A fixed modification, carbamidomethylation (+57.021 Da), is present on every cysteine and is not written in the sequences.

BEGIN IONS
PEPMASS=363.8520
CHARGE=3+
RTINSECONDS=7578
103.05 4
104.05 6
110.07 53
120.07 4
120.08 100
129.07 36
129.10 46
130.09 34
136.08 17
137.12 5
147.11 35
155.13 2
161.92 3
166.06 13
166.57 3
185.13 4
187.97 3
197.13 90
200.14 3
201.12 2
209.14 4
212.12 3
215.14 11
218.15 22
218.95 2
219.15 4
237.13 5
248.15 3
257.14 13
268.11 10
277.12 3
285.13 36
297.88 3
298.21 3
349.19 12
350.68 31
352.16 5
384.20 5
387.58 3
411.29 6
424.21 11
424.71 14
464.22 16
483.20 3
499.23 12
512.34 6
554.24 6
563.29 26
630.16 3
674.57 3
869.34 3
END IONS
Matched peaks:
y1	147.11
y2	218.15
y3	349.19
y4	464.22
y5	563.29
y6 2+	350.68
y7 2+	424.21
y1-H2O	129.10
y1-NH3	130.09
y2-H2O	200.14
y2-NH3	201.12
a2	215.14
int. HV-CO	209.14
int. HV	237.13
int. FH-CO	257.14
int. FH	285.13
int. HVD	352.16
int. FHV	384.20
int. HVDM	483.20
imm M	104.05
imm H	110.07
imm F	120.08
Top candidate: EIFHVDMAK
Certainty: high, 99%
Precursor mass error: +1.6 ppm
Share of listed intensity explained: 64%
Protein: HLA class II histocompatibility antigen, DR alpha chain (HLA-DRA, P01903)
Measured neutral mass: 1088.534 Da

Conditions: Sample source (organism): Homo sapiens. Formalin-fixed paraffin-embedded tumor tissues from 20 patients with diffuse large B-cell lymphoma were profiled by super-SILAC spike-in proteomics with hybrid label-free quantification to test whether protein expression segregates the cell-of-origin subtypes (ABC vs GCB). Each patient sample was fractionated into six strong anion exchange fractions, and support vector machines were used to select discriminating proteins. Sample conditions: material: formalin-fixed paraffin-embedded tumor tissue; clinical group: diffuse large B-cell lymphoma; mixed: patient tumor and super-SILAC cell line standard; extract: tryptic peptides, strong anion exchange fractionation. Which fragmentation method? HCD.